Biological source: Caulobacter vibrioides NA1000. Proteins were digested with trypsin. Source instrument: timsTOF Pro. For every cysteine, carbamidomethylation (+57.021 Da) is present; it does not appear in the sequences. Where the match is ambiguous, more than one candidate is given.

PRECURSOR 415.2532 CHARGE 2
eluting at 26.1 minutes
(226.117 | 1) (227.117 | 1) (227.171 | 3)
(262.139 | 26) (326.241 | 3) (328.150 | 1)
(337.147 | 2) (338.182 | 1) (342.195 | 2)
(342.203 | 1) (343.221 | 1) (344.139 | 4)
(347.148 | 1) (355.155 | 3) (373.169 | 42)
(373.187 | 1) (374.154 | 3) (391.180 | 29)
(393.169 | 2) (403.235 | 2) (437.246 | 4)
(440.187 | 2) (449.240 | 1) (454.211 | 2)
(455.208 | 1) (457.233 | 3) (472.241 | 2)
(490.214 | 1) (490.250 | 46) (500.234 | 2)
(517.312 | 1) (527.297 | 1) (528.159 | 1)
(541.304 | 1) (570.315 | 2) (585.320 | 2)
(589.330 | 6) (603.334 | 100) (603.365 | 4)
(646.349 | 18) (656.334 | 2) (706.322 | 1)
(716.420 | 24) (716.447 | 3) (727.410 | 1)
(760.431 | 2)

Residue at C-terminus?
Lysine (K)

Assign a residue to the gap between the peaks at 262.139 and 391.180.
Subtraction gives 129.041, which matches the residue mass of glutamate (E) (129.043).

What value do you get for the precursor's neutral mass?
The expression (m/z − 1.00728) × 2 evaluates to 828.492 Da.

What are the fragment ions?
- y(2) +DK, 262.14
- y(3) +E, 391.18
- y(4) +V, 490.25
- y(5) +L, 603.33
- y(6) +I, 716.42
- b(2) +II, 227.17
- y(3)-H2O, 373.17
- y(3)-NH3, 374.15
- y(4)-H2O, 472.24
- y(5)-H2O, 585.32
- internal-ILV, 326.24
- internal-LVE, 342.20

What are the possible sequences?
IILVEDK
Estimated probability: 99%